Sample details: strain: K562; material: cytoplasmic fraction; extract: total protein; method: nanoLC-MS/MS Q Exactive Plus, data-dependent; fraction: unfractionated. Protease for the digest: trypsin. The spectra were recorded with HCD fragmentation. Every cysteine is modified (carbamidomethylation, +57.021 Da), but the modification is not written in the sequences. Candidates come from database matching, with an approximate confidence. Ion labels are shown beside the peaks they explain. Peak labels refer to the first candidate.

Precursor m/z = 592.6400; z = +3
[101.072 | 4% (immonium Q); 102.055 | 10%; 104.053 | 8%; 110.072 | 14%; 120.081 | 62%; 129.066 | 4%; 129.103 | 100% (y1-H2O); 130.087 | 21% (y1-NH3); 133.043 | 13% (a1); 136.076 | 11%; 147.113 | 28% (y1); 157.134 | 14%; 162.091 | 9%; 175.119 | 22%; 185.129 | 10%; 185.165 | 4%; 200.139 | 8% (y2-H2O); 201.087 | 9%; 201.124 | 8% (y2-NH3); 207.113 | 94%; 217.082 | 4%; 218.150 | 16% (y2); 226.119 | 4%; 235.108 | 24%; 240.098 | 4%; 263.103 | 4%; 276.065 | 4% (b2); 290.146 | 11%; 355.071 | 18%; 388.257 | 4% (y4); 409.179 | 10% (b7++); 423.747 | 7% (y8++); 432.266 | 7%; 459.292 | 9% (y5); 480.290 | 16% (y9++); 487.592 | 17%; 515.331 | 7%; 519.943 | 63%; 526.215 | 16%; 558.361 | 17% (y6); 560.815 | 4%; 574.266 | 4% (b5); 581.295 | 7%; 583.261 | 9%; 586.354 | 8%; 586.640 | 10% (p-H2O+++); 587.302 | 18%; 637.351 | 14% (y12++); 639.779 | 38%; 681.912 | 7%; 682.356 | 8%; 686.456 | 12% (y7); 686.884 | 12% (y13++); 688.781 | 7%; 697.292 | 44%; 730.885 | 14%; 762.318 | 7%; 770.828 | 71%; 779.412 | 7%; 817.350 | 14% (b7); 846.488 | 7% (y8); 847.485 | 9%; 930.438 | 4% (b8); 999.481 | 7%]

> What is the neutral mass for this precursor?
The expression (m/z − 1.00728) × 3 evaluates to 1774.898 Da.

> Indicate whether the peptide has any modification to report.
Nope.

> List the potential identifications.
CDKVAQDLCKVAGIAK
Confidence: 0.90
Other contenders: none found

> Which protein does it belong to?
Electron transfer flavoprotein subunit alpha, mitochondrial (ETFA, P13804), residues 60 to 75.

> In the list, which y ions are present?
y1, y2, y4, y5, y6, y7, y8, y9, y12 and y13.

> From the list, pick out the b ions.
b2, b5, b7 and b8.